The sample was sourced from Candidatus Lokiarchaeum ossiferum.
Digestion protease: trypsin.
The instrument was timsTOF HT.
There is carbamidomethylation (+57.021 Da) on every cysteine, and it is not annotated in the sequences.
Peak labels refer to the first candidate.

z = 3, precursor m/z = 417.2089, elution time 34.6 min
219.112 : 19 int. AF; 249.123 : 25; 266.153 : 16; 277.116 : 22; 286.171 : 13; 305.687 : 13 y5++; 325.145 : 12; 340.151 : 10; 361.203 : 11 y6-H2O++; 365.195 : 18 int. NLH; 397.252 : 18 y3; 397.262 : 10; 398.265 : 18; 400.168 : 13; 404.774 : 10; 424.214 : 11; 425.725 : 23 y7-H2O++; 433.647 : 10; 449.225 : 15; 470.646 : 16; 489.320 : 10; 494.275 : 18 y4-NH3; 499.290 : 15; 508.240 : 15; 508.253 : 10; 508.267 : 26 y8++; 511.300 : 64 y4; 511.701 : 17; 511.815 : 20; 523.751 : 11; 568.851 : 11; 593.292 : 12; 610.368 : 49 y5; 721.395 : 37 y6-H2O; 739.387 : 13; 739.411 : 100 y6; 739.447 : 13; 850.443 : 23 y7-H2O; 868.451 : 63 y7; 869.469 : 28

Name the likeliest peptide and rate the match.
YAFEEVNLHK
Confidence in the match: 0.99
Runners-up: none found